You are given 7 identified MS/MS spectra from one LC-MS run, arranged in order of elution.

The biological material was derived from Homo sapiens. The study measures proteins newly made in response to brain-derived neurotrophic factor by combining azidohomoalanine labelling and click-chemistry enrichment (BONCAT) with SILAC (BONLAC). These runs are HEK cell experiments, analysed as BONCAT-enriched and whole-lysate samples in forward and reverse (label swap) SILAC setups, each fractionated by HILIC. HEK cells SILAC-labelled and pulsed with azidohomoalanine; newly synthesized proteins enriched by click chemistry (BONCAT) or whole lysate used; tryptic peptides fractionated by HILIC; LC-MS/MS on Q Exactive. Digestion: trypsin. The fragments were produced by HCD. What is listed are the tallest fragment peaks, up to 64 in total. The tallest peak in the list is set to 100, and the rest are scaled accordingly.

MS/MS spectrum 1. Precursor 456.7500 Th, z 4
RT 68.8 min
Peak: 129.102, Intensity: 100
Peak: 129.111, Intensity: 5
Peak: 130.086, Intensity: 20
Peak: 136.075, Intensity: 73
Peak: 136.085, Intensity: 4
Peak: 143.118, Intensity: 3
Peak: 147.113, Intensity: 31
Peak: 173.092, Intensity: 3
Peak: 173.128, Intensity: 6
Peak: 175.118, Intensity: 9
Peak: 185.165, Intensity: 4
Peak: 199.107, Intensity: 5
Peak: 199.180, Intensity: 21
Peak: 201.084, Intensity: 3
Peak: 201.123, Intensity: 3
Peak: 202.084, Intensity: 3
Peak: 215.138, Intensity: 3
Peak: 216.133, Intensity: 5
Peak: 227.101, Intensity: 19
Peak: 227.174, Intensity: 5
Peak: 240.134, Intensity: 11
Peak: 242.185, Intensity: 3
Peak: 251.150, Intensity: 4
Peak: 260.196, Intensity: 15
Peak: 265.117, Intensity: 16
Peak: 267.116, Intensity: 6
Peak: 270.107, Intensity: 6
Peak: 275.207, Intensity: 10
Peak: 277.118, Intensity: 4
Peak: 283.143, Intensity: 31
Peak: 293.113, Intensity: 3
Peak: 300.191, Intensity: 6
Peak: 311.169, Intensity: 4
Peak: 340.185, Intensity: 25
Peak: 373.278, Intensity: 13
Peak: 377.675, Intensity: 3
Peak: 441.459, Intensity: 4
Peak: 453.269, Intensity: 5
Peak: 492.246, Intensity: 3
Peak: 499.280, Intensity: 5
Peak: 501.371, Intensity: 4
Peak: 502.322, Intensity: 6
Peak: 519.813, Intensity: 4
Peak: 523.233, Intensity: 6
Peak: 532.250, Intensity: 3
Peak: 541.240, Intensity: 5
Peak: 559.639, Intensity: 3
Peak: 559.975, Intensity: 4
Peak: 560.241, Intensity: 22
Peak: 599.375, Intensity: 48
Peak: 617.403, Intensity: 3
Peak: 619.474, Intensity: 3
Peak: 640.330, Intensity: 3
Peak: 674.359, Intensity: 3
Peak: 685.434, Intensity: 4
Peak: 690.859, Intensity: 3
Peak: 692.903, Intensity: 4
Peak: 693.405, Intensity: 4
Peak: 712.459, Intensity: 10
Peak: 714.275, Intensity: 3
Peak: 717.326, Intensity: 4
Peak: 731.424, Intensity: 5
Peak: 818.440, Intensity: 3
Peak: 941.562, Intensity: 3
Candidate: FYEKAEESKLPEILK
Match probability: 99%
Runners-up: -
Share of listed intensity explained: 62%; Protein: Prolyl 3-hydroxylase OGFOD1 (OGFOD1, Q8N543)
Peak identities: 129.102 y_1-H2O | 130.086 y_1-NH3 | 136.075 imm. Y | 147.113 y_1 | 242.185 y_2-H2O | 260.196 y_2 | 283.143 a_2 | 300.191 y_5²⁺ | 340.185 int. LPE | 373.278 y_3 | 453.269 int. LPEI | 492.246 int. YEKA | 502.322 y_4 | 519.813 y_9-H2O²⁺ | 559.639 y_14³⁺ | 559.975 y_14³⁺ iso1 | 599.375 y_5 | 692.903 y_12²⁺ | 693.405 y_12²⁺ iso1 | 712.459 y_6

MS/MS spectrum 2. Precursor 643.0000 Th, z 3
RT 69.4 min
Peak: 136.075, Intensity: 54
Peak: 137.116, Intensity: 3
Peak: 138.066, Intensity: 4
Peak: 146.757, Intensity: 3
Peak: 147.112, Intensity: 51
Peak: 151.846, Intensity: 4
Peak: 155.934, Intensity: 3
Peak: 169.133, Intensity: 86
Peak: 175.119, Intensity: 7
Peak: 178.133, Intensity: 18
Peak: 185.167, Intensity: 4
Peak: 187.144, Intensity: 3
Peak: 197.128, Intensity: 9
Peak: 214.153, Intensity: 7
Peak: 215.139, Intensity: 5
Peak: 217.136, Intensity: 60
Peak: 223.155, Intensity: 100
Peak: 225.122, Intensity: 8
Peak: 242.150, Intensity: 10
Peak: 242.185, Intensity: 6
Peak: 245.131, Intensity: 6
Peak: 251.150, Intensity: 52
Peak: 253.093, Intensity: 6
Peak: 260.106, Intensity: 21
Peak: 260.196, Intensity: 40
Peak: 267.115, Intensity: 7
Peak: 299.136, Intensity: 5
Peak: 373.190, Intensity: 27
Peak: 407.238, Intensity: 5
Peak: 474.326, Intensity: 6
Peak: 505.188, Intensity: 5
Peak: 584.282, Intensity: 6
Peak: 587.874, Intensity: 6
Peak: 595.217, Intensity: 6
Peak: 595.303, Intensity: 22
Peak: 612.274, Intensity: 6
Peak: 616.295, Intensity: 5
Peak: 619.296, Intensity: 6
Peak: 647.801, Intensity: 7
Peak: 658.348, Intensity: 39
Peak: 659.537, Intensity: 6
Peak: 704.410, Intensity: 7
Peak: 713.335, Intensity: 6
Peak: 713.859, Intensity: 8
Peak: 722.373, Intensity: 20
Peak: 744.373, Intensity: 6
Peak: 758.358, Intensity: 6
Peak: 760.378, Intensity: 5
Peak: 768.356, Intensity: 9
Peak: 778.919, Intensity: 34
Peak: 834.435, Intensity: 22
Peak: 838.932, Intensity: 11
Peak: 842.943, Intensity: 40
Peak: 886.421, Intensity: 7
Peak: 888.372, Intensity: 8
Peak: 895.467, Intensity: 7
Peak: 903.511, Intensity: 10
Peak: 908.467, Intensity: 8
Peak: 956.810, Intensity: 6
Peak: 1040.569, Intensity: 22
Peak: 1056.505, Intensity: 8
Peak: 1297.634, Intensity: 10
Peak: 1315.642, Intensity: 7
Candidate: HIGVGMYQHDVSQTLLK at M+1
Match probability: 90%
Runners-up: -
Share of listed intensity explained: 40%; Protein: S1 RNA-binding domain-containing protein 1 (SRBD1, Q8N5C6)
Peak identities: 136.075 imm. Y | 147.112 y_1 | 187.144 y_3²⁺ | 223.155 a_2 | 242.185 y_2-H2O | 251.150 b_2 | 260.196 y_2 | 407.238 b_4 | 474.326 y_4 | 595.303 b_6 | 619.296 b_11²⁺ | 758.358 b_7 | 760.378 y_13²⁺ | 768.356 b_14-H2O²⁺ | 886.421 b_8 | 903.511 y_8 | 1040.569 y_9

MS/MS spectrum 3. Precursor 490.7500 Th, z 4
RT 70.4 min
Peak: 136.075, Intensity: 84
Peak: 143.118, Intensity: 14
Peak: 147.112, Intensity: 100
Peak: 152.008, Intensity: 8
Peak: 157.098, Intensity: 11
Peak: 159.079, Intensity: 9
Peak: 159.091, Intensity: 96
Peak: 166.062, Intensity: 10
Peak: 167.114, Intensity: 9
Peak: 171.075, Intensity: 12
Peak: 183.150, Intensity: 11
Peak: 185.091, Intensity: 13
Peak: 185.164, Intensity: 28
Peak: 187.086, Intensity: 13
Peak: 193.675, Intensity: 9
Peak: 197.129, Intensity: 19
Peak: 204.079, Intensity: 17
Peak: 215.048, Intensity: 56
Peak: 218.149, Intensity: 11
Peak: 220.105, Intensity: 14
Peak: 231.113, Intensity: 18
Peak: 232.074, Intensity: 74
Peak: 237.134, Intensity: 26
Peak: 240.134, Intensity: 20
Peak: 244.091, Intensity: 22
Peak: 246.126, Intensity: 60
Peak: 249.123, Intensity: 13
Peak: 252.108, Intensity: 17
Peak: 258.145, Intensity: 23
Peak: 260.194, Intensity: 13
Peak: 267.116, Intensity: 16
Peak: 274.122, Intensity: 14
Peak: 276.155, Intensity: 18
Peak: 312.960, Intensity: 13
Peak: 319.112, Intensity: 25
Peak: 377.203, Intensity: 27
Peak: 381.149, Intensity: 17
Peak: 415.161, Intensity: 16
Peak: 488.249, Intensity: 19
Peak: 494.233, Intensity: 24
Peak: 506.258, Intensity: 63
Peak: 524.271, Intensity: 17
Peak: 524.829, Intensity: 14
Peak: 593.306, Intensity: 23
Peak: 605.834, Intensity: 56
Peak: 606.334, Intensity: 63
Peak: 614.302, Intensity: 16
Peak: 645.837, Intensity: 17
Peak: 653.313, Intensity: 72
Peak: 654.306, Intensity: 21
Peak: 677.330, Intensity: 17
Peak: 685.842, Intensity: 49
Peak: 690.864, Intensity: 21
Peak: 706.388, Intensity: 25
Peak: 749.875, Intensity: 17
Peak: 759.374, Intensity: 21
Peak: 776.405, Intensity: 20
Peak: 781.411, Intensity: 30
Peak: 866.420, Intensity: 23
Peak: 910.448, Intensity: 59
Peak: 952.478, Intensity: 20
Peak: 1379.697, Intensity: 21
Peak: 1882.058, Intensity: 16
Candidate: AC[Carbamidomethyl]LVHNELLEKEFTEK
Match probability: 99%
Runners-up: -
Share of listed intensity explained: 34%; Protein: Protein TASOR (TASOR, Q9UK61)
Peak identities: 147.112 y_1 | 204.079 a_2 | 232.074 b_2 | 258.145 y_2-H2O | 276.155 y_2 | 377.203 y_3 | 381.149 int. HNE | 494.233 int. HNEL | 506.258 y_12³⁺ | 524.271 y_4 | 653.313 y_5 | 749.875 y_12-H2O²⁺ | 781.411 y_6 | 910.448 y_7 | 1379.697 y_11

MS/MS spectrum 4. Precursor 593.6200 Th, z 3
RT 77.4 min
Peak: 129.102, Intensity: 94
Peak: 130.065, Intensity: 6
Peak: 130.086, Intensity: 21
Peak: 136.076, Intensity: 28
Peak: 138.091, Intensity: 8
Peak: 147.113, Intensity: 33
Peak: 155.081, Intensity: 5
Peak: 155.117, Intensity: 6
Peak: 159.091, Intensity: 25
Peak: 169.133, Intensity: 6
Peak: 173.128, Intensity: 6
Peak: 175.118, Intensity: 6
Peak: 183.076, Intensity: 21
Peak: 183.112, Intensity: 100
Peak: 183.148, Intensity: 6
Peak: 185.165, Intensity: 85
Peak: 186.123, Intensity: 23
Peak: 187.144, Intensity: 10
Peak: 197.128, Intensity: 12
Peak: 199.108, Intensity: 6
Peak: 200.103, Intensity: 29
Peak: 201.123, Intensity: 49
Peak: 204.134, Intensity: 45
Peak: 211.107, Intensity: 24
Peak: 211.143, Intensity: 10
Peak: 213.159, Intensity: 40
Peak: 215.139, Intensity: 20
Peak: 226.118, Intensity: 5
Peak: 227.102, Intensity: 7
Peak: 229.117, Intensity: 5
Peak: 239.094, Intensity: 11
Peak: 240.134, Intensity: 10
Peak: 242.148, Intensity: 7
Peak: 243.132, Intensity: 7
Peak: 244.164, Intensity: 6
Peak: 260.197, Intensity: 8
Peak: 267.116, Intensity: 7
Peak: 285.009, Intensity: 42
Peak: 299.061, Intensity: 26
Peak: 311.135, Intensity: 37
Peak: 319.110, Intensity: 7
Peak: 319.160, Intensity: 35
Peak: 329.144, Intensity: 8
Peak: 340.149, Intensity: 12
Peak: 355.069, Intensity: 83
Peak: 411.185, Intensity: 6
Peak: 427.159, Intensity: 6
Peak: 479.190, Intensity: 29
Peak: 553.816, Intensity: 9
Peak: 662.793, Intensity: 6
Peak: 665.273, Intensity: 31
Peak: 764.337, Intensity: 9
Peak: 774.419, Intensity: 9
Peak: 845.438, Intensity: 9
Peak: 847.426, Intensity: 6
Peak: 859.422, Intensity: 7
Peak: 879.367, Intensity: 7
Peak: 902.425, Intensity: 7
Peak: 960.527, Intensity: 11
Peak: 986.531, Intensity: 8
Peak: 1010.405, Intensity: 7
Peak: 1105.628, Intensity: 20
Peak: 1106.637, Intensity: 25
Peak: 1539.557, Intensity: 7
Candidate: IVLEKDAMDVWC[Carbamidomethyl]N[Deamidated]GK
Match probability: 99%
Runners-up: -
Share of listed intensity explained: 38%; Protein: Fas apoptotic inhibitory molecule 1 (FAIM, Q9NVQ4)
Peak identities: 129.102 y_1-H2O | 130.086 y_1-NH3 | 147.113 y_1 | 159.091 imm. W | 185.165 a_2 | 186.123 y_2-H2O | 204.134 y_2 | 213.159 b_2 | 319.160 y_3 | 479.190 y_4 | 665.273 y_5 | 764.337 y_6 | 879.367 y_7 | 1010.405 y_8

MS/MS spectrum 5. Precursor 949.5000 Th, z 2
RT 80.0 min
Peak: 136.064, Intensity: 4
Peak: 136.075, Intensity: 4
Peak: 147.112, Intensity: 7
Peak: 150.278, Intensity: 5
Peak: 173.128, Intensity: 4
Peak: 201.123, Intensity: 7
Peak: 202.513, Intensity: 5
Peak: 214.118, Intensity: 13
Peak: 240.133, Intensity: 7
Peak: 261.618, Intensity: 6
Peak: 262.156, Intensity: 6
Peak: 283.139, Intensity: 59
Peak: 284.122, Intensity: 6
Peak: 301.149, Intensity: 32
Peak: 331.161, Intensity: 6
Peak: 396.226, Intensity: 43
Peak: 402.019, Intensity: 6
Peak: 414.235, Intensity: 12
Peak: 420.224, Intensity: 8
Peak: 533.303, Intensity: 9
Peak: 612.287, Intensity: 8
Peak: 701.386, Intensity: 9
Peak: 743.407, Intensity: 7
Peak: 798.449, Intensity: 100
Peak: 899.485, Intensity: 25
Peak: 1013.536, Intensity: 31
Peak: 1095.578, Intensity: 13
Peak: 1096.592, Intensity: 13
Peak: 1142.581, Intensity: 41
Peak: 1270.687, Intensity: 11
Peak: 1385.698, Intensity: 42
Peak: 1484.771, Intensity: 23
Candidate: [Carbamyl]-GLSLVDKENTPPALSGTR
Match probability: 99%
Runners-up: -
Share of listed intensity explained: 82%; Protein: Ribonucleoside-diphosphate reductase subunit M2 (RRM2, P31350)
Peak identities: 173.128 int. LS-CO | 201.123 int. LS | 214.118 b_2 | 283.139 b_3-H2O | 301.149 b_3 | 396.226 b_4-H2O | 414.235 b_4 | 420.224 y_4 | 533.303 y_5 | 701.386 y_7 | 798.449 y_8 | 899.485 y_9 | 1013.536 y_10 | 1142.581 y_11 | 1270.687 y_12 | 1385.698 y_13 | 1484.771 y_14

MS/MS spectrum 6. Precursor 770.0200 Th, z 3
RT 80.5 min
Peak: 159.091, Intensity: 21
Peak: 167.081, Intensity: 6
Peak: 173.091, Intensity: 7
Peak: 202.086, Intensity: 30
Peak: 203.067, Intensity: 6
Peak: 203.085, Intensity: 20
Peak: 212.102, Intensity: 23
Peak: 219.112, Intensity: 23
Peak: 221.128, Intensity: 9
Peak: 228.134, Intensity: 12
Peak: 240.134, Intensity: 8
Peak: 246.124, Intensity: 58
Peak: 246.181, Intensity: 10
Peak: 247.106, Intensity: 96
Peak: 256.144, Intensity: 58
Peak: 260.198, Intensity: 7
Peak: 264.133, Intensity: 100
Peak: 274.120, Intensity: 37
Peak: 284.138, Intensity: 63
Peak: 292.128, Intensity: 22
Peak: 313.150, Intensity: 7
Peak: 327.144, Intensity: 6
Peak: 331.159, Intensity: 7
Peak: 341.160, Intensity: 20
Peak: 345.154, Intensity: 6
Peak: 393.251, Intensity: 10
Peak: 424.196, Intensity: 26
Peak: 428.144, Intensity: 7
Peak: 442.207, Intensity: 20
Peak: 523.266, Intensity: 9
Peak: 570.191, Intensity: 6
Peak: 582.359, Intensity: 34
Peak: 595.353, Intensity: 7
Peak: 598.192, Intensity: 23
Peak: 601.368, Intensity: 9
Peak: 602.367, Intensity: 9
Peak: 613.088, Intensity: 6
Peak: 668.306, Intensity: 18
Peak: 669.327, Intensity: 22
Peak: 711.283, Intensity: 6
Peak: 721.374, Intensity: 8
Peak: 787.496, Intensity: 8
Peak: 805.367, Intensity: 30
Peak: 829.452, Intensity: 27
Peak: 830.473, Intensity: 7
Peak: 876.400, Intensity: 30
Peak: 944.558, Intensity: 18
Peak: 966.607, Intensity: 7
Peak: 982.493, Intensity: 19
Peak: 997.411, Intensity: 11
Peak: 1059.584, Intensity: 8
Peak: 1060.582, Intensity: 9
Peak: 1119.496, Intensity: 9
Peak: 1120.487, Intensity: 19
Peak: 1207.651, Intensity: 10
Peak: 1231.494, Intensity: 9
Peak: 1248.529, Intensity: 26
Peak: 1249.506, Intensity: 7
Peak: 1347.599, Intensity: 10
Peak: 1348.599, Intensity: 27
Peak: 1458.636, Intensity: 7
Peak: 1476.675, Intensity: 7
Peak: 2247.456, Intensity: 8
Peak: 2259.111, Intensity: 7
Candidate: QYPWGTVQVENEAHC[Carbamidomethyl]DFVK at M+1
Match probability: 85%
Runners-up: none of these (prob. 15%)
Share of listed intensity explained: 35%; Protein: Septin-6 (SEPTIN6, Q14141)
Peak identities: 159.091 imm. W | 246.181 y_2 | 264.133 a_2 | 274.120 b_2-H2O | 292.128 b_2 | 327.144 int. WGT-H2O | 341.160 int. PWG | 345.154 int. WGT | 393.251 y_3 | 442.207 int. PWGT | 668.306 y_5 | 805.367 y_6 | 876.400 y_7 | 1119.496 y_9 | 1231.494 y_10-NH3 | 1248.529 y_10 | 1347.599 y_11 | 1348.599 y_11 iso1 | 1458.636 y_12-NH3

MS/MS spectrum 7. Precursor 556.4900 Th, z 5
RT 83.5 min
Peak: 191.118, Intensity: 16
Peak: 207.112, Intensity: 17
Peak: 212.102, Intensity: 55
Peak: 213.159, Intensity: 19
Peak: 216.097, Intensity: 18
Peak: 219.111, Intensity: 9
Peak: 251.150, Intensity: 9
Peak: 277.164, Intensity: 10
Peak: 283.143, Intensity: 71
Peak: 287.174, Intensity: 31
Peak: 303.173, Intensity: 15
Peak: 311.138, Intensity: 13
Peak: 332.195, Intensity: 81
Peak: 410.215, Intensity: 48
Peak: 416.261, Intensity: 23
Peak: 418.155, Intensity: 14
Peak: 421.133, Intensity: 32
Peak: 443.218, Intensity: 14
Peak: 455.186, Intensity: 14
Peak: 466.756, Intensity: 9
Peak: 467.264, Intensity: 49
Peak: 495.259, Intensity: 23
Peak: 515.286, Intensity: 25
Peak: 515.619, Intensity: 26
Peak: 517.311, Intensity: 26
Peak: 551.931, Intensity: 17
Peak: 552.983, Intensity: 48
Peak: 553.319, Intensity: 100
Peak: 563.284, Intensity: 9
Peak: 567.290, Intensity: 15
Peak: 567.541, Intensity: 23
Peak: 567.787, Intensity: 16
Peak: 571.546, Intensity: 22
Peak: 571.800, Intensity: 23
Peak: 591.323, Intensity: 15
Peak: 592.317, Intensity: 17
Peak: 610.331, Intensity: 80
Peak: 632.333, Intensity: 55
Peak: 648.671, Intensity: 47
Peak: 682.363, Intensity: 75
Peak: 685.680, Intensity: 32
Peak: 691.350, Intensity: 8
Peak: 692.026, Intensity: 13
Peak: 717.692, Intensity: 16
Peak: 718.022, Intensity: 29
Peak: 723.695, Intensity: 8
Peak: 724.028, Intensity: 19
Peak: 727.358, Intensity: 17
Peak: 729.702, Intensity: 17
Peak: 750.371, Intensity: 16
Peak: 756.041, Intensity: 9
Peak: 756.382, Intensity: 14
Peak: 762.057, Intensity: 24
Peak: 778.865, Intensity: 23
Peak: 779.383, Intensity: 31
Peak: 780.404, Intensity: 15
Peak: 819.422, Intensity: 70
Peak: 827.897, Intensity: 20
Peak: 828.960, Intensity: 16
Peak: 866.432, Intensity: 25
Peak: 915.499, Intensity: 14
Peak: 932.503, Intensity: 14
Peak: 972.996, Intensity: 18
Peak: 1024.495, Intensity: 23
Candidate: LAFYPNQDGDILRDQVLHEHIQR at M+1
Match probability: 85%
Runners-up: none of these (prob. 15%)
Share of listed intensity explained: 59%; Protein: GTPase-activating protein and VPS9 domain-containing protein 1 (GAPVD1, Q14C86)
Peak identities: 191.118 int. AF-CO | 212.102 int. PN | 213.159 int. VL | 219.111 int. AF | 251.150 int. LH | 277.164 y_4²⁺ | 283.143 int. FY-CO | 303.173 y_2 | 311.138 int. FY | 332.195 b_3 | 410.215 y_6²⁺ | 416.261 y_3 | 455.186 int. PNQD | 466.756 y_7²⁺ | 467.264 a_4 | 495.259 b_4 | 515.286 y_12³⁺ | 515.619 y_12³⁺ iso1 | 552.983 y_13³⁺ | 553.319 y_4 | 571.800 y_9-NH3²⁺ | 591.323 y_14³⁺ | 592.317 b_5 | 610.331 y_15³⁺ | 648.671 y_16³⁺ | 682.363 y_5 | 819.422 y_6 | 828.960 y_13²⁺ | 932.503 y_7